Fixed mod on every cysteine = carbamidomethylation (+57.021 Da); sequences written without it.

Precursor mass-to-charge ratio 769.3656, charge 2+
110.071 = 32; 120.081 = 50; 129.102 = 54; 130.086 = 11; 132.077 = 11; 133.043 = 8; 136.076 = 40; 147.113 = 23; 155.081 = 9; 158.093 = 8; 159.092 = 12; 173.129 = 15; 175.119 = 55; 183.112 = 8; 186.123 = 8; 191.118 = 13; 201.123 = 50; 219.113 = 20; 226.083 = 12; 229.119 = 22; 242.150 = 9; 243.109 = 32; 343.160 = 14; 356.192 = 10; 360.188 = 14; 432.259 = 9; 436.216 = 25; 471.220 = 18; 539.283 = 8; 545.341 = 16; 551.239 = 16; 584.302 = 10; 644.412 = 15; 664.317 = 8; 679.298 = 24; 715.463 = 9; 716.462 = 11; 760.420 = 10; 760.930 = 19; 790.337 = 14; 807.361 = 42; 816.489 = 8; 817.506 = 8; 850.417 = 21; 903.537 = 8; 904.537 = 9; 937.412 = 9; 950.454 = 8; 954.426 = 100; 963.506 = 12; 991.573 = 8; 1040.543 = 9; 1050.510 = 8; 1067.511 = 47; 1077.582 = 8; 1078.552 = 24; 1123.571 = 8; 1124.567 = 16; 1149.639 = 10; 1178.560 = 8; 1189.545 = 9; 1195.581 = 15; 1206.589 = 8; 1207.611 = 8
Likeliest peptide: DLNQLFQQDSSSR - 0.99
Mods: none
Elemental formula: C63H100N20O25
Monoisotopic mass: 1536.7168 Da
Bonds covered: 10 of 12
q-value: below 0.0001
Protein: ELKS/Rab6-interacting/CAST family member 1 (ERC1, Q8IUD2)
Protein positions: 241-253
Observed mass: 1536.717 Da
Residues the ladder does not order: D1-L2
Labelled peaks:
110.071 = 32 = unknown; 120.081 = 50 = immonium F; 129.102 = 54 = unknown; 130.086 = 11 = unknown; 132.077 = 11 = unknown; 133.043 = 8 = unknown; 136.076 = 40 = unknown; 147.113 = 23 = unknown; 155.081 = 9 = unknown; 158.093 = 8 = y_1-NH3; 159.092 = 12 = unknown; 173.129 = 15 = unknown; 175.119 = 55 = y_1; 183.112 = 8 = unknown; 186.123 = 8 = unknown; 191.118 = 13 = unknown; 201.123 = 50 = a_2; 219.113 = 20 = unknown; 226.083 = 12 = unknown; 229.119 = 22 = b_2; 242.150 = 9 = internal QL; 243.109 = 32 = internal NQ; 343.160 = 14 = b_3; 356.192 = 10 = internal LNQ; 360.188 = 14 = unknown; 432.259 = 9 = unknown; 436.216 = 25 = y_4; 471.220 = 18 = b_4; 539.283 = 8 = unknown; 545.341 = 16 = unknown; 551.239 = 16 = y_5; 584.302 = 10 = b_5; 644.412 = 15 = unknown; 664.317 = 8 = unknown; 679.298 = 24 = y_6; 715.463 = 9 = unknown; 716.462 = 11 = unknown; 760.420 = 10 = unknown; 760.930 = 19 = unknown; 790.337 = 14 = y_7-NH3; 807.361 = 42 = y_7; 816.489 = 8 = unknown; 817.506 = 8 = unknown; 850.417 = 21 = unknown; 903.537 = 8 = unknown; 904.537 = 9 = unknown; 937.412 = 9 = y_8-NH3; 950.454 = 8 = unknown; 954.426 = 100 = y_8; 963.506 = 12 = unknown; 991.573 = 8 = unknown; 1040.543 = 9 = unknown; 1050.510 = 8 = unknown; 1067.511 = 47 = y_9; 1077.582 = 8 = unknown; 1078.552 = 24 = unknown; 1123.571 = 8 = unknown; 1124.567 = 16 = unknown; 1149.639 = 10 = unknown; 1178.560 = 8 = y_10-NH3; 1189.545 = 9 = b_10; 1195.581 = 15 = y_10; 1206.589 = 8 = unknown; 1207.611 = 8 = unknown

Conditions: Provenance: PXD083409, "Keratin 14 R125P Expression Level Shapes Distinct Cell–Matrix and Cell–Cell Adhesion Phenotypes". Species: Homo sapiens. Protease for the digest: trypsin. MS instrument: Q Exactive HF.